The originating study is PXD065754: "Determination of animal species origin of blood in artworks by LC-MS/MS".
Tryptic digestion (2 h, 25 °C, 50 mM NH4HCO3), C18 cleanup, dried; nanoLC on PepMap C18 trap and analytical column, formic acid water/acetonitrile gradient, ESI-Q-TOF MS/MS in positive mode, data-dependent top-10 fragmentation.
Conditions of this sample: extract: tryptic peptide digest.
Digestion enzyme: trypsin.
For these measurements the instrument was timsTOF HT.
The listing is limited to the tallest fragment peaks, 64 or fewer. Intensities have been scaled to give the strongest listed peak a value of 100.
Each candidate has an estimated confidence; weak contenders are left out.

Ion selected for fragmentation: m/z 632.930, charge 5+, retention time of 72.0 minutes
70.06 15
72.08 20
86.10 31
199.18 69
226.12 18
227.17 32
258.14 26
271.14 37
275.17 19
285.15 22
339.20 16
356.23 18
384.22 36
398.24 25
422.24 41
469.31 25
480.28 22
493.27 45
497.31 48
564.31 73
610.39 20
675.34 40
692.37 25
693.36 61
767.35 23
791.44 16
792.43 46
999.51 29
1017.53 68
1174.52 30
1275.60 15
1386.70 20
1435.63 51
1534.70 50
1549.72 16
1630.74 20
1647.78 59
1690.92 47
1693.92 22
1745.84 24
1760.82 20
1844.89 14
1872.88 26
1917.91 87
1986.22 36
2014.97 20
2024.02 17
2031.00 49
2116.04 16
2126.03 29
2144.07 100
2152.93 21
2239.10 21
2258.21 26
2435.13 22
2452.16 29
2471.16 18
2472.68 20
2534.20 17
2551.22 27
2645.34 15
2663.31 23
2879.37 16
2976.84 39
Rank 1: LLGNVLVC(cam)VLAHHFGHDFNPQVQ(deam)AAFQK (0.45); or LLGNVLVC(cam)VLAHHFGHDFNPQ(deam)VQAAFQK (0.40)
Neutral mass: 3159.614 Da
Peaks accounted for (top candidate):
  2144.07 b19
  564.31 y5
  199.18 a2
  1017.53 y9
  693.36 y6
  497.31 b5
  792.43 y7
  493.27 y4
  422.24 y3
  271.14 internal-GNV
  384.22 internal-LGNV
  227.17 b2
  86.10 imm L/I
  2452.16 y21
  2551.22 y22
  258.14 y2-NH3
  398.24 b4
  469.31 a5
  285.15 internal-LGN
  480.28 b5-NH3
  2435.13 y21-NH3
  72.08 imm V
  610.39 b6
  275.17 y2
  226.12 internal-PQ
  2534.20 y22-NH3
  70.06 imm P